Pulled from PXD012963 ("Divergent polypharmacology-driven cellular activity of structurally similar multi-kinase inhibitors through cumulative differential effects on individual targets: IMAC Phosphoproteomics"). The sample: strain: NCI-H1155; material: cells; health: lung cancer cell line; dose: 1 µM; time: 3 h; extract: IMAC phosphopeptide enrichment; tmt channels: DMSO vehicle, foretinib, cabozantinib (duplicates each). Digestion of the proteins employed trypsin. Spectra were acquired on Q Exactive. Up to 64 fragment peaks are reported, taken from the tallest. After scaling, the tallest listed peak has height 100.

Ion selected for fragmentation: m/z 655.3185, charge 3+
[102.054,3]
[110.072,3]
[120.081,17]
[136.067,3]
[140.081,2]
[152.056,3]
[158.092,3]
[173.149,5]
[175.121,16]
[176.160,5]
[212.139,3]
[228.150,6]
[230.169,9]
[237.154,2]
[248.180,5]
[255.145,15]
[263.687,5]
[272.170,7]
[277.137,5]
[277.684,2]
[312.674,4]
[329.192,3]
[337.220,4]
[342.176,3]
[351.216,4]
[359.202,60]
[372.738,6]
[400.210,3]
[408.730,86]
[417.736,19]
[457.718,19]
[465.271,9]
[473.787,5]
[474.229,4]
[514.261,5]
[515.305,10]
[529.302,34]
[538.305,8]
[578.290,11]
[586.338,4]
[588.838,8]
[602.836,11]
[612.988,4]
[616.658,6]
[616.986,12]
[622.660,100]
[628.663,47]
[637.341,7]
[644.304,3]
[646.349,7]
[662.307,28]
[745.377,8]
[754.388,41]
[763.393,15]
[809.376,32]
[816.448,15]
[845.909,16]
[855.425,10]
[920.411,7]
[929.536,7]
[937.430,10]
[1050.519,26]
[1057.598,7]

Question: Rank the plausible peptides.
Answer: (tmt)-S(ph)RVFDLQFSTDSPR [0.99]

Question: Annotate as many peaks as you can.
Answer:
120.081 → imm F
158.092 → y1-NH3
228.150 → b2-H3PO4^2+
230.169 → tag ion
255.145 → y2-NH3
272.170 → y2
277.137 → b2^2+
277.684 → b3-H3PO4^2+
342.176 → y3-NH3
351.216 → b4-H3PO4^2+
359.202 → y3
408.730 → b5-H3PO4^2+
457.718 → b5^2+
465.271 → b6-H3PO4^2+
474.229 → y4
514.261 → b6^2+
529.302 → b7-H3PO4^2+
578.290 → b7^2+
602.836 → b8-H3PO4^2+
622.660 → precursor-H3PO4^3+
646.349 → b9-H3PO4^2+
662.307 → y6
754.388 → b11-H3PO4^2+
809.376 → y7
816.448 → b5-H3PO4
920.411 → y8-NH3
929.536 → b6-H3PO4
937.430 → y8
1050.519 → y9
1057.598 → b7-H3PO4